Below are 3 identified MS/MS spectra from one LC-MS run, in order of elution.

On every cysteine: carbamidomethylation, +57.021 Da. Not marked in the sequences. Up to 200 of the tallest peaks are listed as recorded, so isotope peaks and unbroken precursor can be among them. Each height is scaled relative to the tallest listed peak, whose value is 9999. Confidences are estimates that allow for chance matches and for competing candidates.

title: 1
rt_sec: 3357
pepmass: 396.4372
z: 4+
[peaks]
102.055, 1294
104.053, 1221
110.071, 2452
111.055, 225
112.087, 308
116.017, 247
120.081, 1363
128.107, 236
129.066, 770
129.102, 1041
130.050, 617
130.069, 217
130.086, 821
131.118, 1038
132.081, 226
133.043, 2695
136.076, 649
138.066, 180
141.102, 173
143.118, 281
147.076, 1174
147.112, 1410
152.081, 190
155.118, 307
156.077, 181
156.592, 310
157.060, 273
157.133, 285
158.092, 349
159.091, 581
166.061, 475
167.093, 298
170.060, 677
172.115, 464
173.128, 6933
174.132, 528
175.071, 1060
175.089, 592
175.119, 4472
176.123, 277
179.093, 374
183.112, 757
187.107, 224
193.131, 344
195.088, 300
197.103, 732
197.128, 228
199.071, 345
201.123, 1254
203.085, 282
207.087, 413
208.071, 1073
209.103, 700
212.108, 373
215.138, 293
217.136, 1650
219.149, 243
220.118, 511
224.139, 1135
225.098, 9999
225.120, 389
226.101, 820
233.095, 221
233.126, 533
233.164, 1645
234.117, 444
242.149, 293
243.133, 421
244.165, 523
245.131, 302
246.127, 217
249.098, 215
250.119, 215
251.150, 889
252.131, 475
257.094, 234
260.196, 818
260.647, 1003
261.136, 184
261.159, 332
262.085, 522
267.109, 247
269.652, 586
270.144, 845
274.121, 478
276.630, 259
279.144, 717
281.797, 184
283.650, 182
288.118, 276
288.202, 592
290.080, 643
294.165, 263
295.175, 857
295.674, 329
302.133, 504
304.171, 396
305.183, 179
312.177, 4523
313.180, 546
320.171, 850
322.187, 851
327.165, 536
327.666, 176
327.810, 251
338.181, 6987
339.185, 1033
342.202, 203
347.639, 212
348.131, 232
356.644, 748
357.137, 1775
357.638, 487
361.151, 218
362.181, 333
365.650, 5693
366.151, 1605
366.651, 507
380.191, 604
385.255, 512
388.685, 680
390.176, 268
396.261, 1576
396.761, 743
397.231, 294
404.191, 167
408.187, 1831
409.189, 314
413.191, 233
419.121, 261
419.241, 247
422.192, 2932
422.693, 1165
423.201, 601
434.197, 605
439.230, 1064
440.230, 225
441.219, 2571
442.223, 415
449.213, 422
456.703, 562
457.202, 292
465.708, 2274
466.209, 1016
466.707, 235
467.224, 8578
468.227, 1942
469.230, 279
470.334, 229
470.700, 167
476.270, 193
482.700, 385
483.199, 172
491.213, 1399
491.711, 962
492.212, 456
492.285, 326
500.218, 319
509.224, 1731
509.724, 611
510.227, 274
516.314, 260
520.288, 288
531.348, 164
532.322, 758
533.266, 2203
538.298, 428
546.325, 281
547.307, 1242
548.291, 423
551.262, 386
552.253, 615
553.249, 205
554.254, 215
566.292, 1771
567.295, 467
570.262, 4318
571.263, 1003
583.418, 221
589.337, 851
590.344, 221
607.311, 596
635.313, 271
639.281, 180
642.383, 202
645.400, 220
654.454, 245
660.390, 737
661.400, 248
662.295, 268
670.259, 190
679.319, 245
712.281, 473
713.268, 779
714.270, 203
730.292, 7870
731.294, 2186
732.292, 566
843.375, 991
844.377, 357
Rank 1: SHLEVSSLCEEHR
Match confidence: confident
Alternatives: none
Explained intensity: 67%
Bonds covered: 11 of 12
Taxon: Homo sapiens
Annotated peaks:
102.055: imm(E)
110.071: imm(H)
112.087: imm(R-NH3)
133.043: imm(C(cam))
147.076: int(SS-CO)
156.592: y2 2+
157.060: int(SS-H2O)
158.092: y1-NH3
173.128: int(SL-CO)
174.132: int(SL-CO) M+1
175.071: int(SS)
175.119: y1
176.123: y1 M+1
183.112: int(SL-H2O)
187.107: int(VS)
197.103: a2
201.123: int(SL)
207.087: b2-H2O
212.108: y3-H2O 2+
215.138: int(LE-CO)
225.098: b2
226.101: b2 M+1
234.117: b4 2+
243.133: int(LE)
246.127: int(LC-CO)
249.098: int(EH-H2O)
251.150: int(HL)
262.085: int(CE-CO)
267.109: int(EH)
274.121: int(LC)
276.630: y4-H2O 2+
281.797: y6 3+
283.650: b5 2+
290.080: int(CE)
294.165: y2-H2O
312.177: y2
313.180: y2 M+1
320.171: b3-H2O
327.165: b6 2+
327.666: b6 2+ M+1
338.181: b3
339.185: b3 M+1
342.202: int(LEV)
356.644: y5-H2O 2+
357.137: y5-NH3 2+
357.638: y5-NH3 2+ M+1
361.151: int(SLC)
362.181: int(HLE-H2O)
365.650: y5 2+
366.151: y5 2+ M+1
366.651: y5 2+ M+2
380.191: int(HLE)
419.121: int(CEE)
422.192: y6 2+
422.693: y6 2+ M+1
439.230: a4
440.230: a4 M+1
441.219: y3
442.223: y3 M+1
449.213: b4-H2O
456.703: y7-H2O 2+
457.202: y7-H2O 2+ M+1
465.708: y7 2+
466.209: y7 2+ M+1
466.707: y7 2+ M+2
467.224: b4
468.227: b4 M+1
469.230: b4 M+2
500.218: y8-H2O 2+
509.224: y8 2+
509.724: y8 2+ M+1
510.227: y8 2+ M+2
538.298: a5
552.253: y4-H2O
566.292: b5
567.295: b5 M+1
570.262: y4
571.263: y4 M+1
635.313: b6-H2O
712.281: y5-H2O
713.268: y5-NH3
714.270: y5-NH3 M+1
730.292: y5
731.294: y5 M+1
732.292: y5 M+2
843.375: y6
844.377: y6 M+1

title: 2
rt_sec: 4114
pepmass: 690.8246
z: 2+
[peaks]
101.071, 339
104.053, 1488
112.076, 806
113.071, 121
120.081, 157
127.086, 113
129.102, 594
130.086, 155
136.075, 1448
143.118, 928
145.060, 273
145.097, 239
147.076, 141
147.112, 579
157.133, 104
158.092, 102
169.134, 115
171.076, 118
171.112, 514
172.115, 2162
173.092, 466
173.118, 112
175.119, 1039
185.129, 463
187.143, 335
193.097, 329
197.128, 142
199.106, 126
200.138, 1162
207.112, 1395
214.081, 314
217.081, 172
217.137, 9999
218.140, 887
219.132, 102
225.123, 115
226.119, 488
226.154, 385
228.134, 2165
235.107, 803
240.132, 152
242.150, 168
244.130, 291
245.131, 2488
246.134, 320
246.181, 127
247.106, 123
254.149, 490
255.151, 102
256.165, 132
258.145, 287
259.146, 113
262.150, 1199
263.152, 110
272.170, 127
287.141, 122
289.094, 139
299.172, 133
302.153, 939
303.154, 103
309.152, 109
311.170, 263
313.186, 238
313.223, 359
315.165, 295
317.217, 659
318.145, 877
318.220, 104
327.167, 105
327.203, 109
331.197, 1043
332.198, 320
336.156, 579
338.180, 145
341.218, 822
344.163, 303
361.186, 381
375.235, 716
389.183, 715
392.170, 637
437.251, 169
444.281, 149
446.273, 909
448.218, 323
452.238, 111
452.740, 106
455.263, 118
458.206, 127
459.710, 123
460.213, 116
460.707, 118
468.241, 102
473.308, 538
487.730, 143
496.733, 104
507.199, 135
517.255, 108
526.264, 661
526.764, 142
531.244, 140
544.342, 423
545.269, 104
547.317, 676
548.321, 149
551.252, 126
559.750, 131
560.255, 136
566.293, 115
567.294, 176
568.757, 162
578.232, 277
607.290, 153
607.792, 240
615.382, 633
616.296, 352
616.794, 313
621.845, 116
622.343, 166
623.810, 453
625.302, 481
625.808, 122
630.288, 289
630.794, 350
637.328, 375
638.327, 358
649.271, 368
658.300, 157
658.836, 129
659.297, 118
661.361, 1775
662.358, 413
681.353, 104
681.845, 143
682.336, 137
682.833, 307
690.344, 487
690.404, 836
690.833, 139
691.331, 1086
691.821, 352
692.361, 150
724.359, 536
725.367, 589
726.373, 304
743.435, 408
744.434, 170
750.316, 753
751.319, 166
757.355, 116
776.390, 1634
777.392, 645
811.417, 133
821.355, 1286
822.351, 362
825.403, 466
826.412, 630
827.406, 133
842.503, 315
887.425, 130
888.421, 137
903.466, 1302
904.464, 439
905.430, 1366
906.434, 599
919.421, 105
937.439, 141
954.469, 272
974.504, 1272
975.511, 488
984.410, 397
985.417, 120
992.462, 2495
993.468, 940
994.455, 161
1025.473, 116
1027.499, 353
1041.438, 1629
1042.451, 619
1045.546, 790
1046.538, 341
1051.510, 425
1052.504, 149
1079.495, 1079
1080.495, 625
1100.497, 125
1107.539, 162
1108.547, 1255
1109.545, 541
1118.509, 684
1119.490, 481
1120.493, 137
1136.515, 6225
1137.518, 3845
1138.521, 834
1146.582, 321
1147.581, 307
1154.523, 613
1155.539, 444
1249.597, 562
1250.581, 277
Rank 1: MLGSSEDNTALSR
Match confidence: confident
Alternatives: none
Explained intensity: 48%
Bonds covered: 12 of 12
Taxon: Homo sapiens
Annotated peaks:
104.053: imm(M)
143.118: int(LG-CO)
145.060: int(GS)
145.097: int(TA-CO)
157.133: int(AL-CO)
158.092: y1-NH3
171.112: int(LG)
173.092: int(TA)
175.119: y1
185.129: int(AL)
217.081: int(SE)
217.137: a2
218.140: a2 M+1
240.132: int(LGS-H2O)
245.131: b2
246.134: b2 M+1
258.145: int(LGS)
259.146: int(LGS) M+1
262.150: y2
263.152: y2 M+1
302.153: b3
303.154: b3 M+1
375.235: y3
389.183: b4
446.273: y4
458.206: b5-H2O
487.730: y9-H2O 2+
496.733: y9 2+
531.244: y10-H2O 2+
547.317: y5
548.321: y5 M+1
559.750: y11-H2O 2+
560.255: y11-H2O 2+ M+1
568.757: y11 2+
616.296: y12-H2O 2+
616.794: y12-H2O 2+ M+1
625.302: y12 2+
625.808: y12 2+ M+1
661.361: y6
776.390: y7
777.392: y7 M+1
887.425: y8-H2O
888.421: y8-H2O M+1
905.430: y8
906.434: y8 M+1
992.462: y9
993.468: y9 M+1
1079.495: y10
1080.495: y10 M+1
1118.509: y11-H2O
1119.490: b11
1120.493: b11 M+1
1136.515: y11
1137.518: y11 M+1
1138.521: y11 M+2
1249.597: y12
Another precursor seems to contribute: AYTAACQAAGVAVK, charge 2, m/z 690.85; its peaks: y1 147.112, b2 235.107, y2 246.181, y3 317.217, b3 336.156, y5 473.308, y6 544.342, y7 615.382, y8 743.435, y9 903.466, y10 974.504, y11 1045.546

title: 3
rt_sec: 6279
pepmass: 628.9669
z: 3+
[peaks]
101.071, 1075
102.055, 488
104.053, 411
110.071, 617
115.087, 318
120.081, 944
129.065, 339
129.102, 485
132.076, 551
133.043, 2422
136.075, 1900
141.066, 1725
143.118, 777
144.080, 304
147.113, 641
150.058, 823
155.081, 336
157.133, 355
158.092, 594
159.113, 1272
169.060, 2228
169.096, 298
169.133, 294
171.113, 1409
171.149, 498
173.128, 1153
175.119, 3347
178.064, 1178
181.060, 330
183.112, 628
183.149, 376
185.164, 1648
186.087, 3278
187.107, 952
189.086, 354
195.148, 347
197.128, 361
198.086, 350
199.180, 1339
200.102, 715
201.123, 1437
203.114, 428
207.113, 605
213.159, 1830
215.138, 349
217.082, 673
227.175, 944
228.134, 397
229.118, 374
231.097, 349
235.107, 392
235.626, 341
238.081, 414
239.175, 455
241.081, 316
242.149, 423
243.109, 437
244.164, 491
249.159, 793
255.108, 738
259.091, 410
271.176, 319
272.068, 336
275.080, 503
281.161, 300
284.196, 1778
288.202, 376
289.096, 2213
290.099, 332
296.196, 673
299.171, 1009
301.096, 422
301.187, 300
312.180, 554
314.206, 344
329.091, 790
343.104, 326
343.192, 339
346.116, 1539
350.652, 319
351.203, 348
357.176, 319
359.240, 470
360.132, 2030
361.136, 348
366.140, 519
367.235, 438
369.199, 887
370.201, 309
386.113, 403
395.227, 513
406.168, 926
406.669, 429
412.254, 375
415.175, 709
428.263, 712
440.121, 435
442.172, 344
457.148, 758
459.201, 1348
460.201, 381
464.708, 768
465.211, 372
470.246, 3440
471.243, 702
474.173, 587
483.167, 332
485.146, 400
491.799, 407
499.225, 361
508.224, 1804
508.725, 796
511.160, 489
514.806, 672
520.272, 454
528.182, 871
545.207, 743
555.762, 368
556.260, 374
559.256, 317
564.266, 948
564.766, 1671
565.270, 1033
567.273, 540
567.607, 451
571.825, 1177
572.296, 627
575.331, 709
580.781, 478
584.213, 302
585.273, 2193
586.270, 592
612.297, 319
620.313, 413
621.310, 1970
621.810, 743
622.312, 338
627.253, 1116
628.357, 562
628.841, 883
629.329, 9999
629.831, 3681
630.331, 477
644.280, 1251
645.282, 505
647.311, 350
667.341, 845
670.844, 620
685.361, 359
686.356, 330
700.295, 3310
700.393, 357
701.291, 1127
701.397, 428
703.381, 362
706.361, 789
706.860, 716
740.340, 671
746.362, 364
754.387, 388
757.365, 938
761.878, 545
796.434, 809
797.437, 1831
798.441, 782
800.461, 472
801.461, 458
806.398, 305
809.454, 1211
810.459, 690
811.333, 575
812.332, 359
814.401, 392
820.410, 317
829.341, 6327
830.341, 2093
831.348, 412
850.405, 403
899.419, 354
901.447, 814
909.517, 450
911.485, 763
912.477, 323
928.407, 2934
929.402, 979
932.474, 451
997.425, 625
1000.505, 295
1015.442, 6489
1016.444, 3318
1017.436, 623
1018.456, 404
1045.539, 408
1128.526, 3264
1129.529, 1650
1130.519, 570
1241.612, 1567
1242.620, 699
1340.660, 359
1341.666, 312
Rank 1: ANCQAVILSVEDDTGHR
Match confidence: confident
Alternatives: none
Explained intensity: 61%
Bonds covered: 15 of 16
Taxon: Homo sapiens
Annotated peaks:
101.071: imm(Q)
102.055: imm(E)
110.071: imm(H)
133.043: imm(C(cam))
143.118: int(AV-CO)
158.092: a2
159.113: int(SV-CO)
169.060: b2-NH3
169.096: int(SV-H2O)
171.113: int(AV)
173.128: int(LS-CO)
175.119: y1
183.112: int(LS-H2O)
185.164: int(VI-CO)
186.087: b2
187.107: int(SV)
189.086: int(DT-CO)
199.180: int(IL-CO)
200.102: int(QA)
201.123: int(LS)
213.159: int(VI)
217.082: int(DT)
227.175: int(IL)
229.118: int(VE)
235.626: y4 2+
275.080: int(NC)
284.196: int(AVI)
289.096: int(CQ)
290.099: int(CQ) M+1
296.196: int(ILS-H2O)
299.171: int(QAV)
312.180: y2
314.206: int(ILS)
329.091: b3-NH3
346.116: b3
350.652: y6 2+
360.132: int(CQA)
361.136: int(CQA) M+1
369.199: y3
370.201: y3 M+1
406.168: y7-H2O 2+
406.669: y7-H2O 2+ M+1
412.254: int(QAVI)
415.175: y7 2+
457.148: b4-NH3
459.201: int(CQAV)
460.201: int(CQAV) M+1
464.708: y8 2+
465.211: y8 2+ M+1
470.246: y4
474.173: b4
508.224: y9 2+
508.725: y9 2+ M+1
528.182: b5-NH3
545.207: b5
555.762: y10-H2O 2+
556.260: y10-H2O 2+ M+1
564.766: y10 2+
565.270: y10 2+ M+1
567.273: y15 3+
567.607: y15 3+ M+1
585.273: y5
612.297: y11-H2O 2+
621.310: y11 2+
621.810: y11 2+ M+1
622.312: y11 2+ M+2
627.253: b6-NH3
644.280: b6
645.282: b6 M+1
670.844: y12 2+
700.295: y6
706.361: y13 2+
706.860: y13 2+ M+1
740.340: b7-NH3
757.365: b7
761.878: y14-NH3 2+
811.333: y7-H2O
812.332: y7-H2O M+1
829.341: y7
830.341: y7 M+1
831.348: y7 M+2
850.405: y15 2+
928.407: y8
929.402: y8 M+1
997.425: y9-H2O
1015.442: y9
1016.444: y9 M+1
1128.526: y10
1129.529: y10 M+1
1241.612: y11
1242.620: y11 M+1

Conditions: The sample was taken from Homo sapiens. Sample details: material: colorectal tissue, microdissected cells (FFPE); clinical group: normal mucosa. Frag. method: HCD.